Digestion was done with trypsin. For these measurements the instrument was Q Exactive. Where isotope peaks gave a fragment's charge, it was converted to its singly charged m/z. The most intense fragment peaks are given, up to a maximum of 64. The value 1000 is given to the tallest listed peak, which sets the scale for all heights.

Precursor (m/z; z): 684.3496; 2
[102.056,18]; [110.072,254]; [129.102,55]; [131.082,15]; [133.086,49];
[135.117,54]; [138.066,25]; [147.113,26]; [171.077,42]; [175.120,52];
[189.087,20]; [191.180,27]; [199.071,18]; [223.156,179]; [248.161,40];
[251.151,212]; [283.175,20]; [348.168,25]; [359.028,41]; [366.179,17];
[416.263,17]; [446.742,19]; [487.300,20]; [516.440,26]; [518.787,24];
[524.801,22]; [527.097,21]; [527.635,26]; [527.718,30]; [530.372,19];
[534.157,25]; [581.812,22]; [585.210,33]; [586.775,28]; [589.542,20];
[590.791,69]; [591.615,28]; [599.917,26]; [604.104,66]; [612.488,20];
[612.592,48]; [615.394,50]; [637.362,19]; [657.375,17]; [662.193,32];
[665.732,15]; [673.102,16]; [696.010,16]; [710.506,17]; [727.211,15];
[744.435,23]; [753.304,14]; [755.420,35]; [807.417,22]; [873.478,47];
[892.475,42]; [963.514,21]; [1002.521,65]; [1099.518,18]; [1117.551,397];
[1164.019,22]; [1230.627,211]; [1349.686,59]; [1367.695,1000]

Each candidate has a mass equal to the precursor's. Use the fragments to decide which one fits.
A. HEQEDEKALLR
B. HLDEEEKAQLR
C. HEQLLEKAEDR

B, namely HLDEEEKAQLR.

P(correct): 0.99
Peaks accounted for:
mz,ion
175.120,y1
416.263,y3
487.300,y4
615.394,y5
744.435,y6
873.478,y7
1002.521,y8
1117.551,y9
1230.627,y10
251.151,b2
366.179,b3
753.304,b6
348.168,b3-H2O
223.156,a2
1367.695,prec
102.056,E immonium
110.072,H immonium